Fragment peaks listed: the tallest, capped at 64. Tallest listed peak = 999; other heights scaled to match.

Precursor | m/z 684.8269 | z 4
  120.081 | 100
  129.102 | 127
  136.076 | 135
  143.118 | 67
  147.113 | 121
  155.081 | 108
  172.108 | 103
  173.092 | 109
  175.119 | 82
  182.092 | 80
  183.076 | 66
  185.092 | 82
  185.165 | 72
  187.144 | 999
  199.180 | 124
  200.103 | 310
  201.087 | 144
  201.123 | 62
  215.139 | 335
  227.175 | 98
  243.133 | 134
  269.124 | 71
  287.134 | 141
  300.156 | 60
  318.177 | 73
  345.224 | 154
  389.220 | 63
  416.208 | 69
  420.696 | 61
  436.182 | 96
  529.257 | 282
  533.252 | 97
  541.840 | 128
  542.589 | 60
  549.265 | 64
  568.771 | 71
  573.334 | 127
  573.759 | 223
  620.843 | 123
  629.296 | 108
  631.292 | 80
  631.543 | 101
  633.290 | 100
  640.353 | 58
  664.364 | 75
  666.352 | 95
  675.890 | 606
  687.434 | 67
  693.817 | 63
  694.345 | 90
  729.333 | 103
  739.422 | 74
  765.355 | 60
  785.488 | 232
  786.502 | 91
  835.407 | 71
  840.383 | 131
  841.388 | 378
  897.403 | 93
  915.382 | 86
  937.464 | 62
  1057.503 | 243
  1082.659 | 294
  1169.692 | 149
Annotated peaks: F immonium = 120.08 | y1 = 175.12 | a2 = 187.14 | b2 = 215.14 | internal DAL = 300.16 | y3 = 345.22 | y7++ = 416.21 | y9++ = 529.26 | y15+++ = 542.59 | y11++ = 629.30 | y24++++ = 631.29 | y24++++ M+1 = 631.54 | y12++ = 693.82 | y6 = 694.35 | y13++ = 729.33 | y24+++ = 841.39 | y9 = 1057.50
What it could be: {"TLPN(+0.98)GRDALDGPAAEAEPEHSFDGLR": "40%"}
Observed mass: 2735.278 Da

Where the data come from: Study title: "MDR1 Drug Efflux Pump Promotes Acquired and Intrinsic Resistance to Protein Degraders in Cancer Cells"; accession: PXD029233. In terms of species, the sample is from Homo sapiens. Cells lysed in HEPES/4% SDS; LysC and trypsin digestion; C18 and PGC cleanup; label-free nanoLC on a 50 cm C18 column with a 305 min gradient; Q Exactive or Q Exactive Plus, top-15 data-dependent acquisition. Sample details: strain: SUM159; material: cancer cells; resistance: MZ1-resistant; extract: total proteome. The peptides come from proteins digested with trypsin. Fragmentation mode: HCD.